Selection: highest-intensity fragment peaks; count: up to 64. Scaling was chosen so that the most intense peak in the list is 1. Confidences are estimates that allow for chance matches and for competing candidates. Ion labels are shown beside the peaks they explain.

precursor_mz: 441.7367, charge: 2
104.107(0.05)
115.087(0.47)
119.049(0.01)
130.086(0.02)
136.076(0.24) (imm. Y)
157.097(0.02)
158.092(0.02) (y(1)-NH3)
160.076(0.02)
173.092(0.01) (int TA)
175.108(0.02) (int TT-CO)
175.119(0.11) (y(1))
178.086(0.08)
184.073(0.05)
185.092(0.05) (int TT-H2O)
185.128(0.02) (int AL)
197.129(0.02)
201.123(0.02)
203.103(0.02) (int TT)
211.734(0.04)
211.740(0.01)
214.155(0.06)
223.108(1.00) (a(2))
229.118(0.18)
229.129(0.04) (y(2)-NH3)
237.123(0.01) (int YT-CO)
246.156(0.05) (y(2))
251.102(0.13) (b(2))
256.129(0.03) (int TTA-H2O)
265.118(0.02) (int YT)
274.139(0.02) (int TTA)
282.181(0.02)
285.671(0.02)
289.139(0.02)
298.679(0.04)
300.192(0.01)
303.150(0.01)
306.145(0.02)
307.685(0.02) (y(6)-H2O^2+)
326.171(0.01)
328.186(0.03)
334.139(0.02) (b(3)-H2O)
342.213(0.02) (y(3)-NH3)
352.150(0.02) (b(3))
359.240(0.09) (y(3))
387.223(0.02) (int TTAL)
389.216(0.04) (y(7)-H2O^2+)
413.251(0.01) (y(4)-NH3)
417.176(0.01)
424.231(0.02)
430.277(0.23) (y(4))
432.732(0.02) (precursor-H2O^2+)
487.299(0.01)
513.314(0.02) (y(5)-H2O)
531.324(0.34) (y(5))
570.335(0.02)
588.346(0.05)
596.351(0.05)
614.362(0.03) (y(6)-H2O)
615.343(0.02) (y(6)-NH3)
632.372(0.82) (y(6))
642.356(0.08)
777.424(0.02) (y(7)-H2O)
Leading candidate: SYTTALAR, 99%
Monoisotopic mass: 881.4607 Da
Bonds covered: 6 of 7
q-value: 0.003
Measured neutral mass: 881.459 Da
Peptide ends: one end was not made by the enzyme

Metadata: Sample conditions: material: paint reconstruction (mock-up). Cleaved with trypsin. Fragment ions were generated by HCD.